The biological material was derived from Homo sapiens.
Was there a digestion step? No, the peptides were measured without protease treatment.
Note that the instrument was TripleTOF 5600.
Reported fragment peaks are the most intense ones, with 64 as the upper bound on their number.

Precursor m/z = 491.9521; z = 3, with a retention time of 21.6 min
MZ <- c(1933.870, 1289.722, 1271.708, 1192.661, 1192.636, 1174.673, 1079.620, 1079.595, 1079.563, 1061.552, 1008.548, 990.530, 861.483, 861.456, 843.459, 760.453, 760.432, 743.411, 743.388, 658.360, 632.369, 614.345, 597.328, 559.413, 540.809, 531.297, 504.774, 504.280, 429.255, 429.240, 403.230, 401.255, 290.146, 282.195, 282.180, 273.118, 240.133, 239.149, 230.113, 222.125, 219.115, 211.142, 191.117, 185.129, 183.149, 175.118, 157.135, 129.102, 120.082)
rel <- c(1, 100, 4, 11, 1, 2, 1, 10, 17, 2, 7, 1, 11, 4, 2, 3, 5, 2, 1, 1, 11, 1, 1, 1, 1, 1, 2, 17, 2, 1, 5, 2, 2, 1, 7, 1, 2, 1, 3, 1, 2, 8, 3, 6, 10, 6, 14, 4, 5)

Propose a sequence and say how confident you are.
* ALPLAFTQKTIDR - high

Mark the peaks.
1289.72 -> y11, 504.28 -> y4, 157.14 -> a2, 632.37 -> y5, 861.48 -> y7, 1192.66 -> y10, 1079.60 -> y9, 183.15 -> int(LP-CO), 211.14 -> int(LP), 282.18 -> b3, 1008.55 -> y8, 175.12 -> y1, 185.13 -> b2, 760.43 -> y6, 120.08 -> imm(F), 403.23 -> y3, 1271.71 -> y11-H2O, 191.12 -> int(AF-CO), 230.11 -> int(TQ), 1061.55 -> y9-H2O, 743.41 -> y6-NH3, 504.77 -> y8²⁺, 1174.67 -> y10-H2O, 290.15 -> y2, 429.26 -> int(PLAF), 219.12 -> int(AF), 843.46 -> y7-H2O, 658.36 -> int(PLAFTQ), 990.53 -> y8-H2O, 273.12 -> y2-NH3, 531.30 -> y9-H2O²⁺

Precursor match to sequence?
Referenced to the computed m/z of 491.9523, the error is -0.4 ppm.

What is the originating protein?
Immunoglobulin alpha-2 heavy chain (P0DOX2), residues 421 to 433 (not unique: other genes encoding it, 2).

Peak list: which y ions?
y1, y2, y3, y4, y5, y6, y7, y8, y9, y10 and y11.

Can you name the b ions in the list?
b2 and b3.